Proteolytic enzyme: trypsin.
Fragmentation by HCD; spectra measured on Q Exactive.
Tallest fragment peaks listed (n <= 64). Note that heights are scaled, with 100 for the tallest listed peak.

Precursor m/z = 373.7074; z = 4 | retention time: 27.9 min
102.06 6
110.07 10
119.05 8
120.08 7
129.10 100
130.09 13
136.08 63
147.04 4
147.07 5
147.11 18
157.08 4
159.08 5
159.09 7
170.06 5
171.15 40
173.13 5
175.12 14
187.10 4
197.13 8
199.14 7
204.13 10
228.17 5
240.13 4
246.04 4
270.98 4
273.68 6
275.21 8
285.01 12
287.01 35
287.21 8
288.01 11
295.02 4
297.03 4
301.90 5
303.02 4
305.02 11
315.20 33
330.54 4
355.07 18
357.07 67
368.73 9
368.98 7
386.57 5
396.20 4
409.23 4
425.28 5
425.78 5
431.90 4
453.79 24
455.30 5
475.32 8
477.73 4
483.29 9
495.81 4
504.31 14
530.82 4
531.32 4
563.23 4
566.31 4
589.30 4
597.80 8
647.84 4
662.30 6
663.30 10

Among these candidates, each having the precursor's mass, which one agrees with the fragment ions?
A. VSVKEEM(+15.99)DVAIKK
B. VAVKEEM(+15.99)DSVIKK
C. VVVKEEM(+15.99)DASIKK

Select C (VVVKEEM(+15.99)DASIKK).

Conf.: firm, 99%
Annotated peaks: 147.11 is y1, 275.21 is y2, 475.32 is y4, 273.68 is y5++, 597.80 is y10++, 431.90 is y11+++, 199.14 is b2, 129.10 is y1-H2O, 130.09 is y1-NH3, 396.20 is y7-NH3++, 589.30 is y10-NH3++, 171.15 is a2, 102.06 is imm E